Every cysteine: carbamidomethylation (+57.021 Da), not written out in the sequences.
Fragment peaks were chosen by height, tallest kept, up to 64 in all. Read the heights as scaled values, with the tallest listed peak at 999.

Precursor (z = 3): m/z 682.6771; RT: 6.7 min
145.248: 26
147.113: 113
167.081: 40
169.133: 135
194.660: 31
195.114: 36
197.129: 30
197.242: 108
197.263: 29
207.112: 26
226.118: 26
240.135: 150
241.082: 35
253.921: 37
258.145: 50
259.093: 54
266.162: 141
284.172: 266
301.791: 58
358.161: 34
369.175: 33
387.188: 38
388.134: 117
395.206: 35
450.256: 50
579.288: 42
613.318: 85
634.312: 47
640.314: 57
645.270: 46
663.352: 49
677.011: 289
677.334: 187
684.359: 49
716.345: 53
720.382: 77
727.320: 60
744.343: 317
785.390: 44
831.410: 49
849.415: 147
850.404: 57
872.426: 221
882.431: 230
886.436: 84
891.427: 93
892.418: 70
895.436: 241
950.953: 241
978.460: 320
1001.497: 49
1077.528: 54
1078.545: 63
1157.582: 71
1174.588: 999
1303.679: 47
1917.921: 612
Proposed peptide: KEEEEVKPVEEGHLEHK
Confidence: firm, 99%
Alternative assignments: nothing close
Backbone bonds with an ion: 14 of 16; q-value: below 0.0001; Source protein: PH domain-containing protein (SMACR_00211, A0A8S9A1B3); Residues: 71-87; Taxon: Sordaria macrospora; Observed mass: 2045.009 Da
Fragment annotation: 147.113 y1, 284.172 y2, 207.112 y3++, 663.352 y5, 720.382 y6, 849.415 y7, 978.460 y8, 1077.528 y9, 1174.588 y10, 1917.921 y16, 258.145 b2, 387.188 b3, 645.270 b5, 744.343 b6, 872.426 b7, 266.162 y2-H2O, 395.206 y3-H2O, 831.410 y7-H2O, 579.288 y10-NH3++, 886.436 y15-NH3++, 950.953 y16-NH3++, 240.135 b2-H2O, 369.175 b3-H2O, 727.320 b6-NH3, 716.345 a6, 677.011 parent-NH3+++, 169.133 int PV-CO, 197.129 int PV, 241.082 int EE-H2O, 259.093 int EE, 358.161 int EEV, 388.134 int EEE

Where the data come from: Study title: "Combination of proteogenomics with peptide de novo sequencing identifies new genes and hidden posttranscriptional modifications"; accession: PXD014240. Material from Sordaria macrospora was analysed. The sample: strain: R19027 (wild type); genotype: wild type; genome: PRJNA391581; material: mycelium; time: 7 days; medium: BMM liquid medium; method: trypsin digestion, pH 8. Digestion protease: trypsin.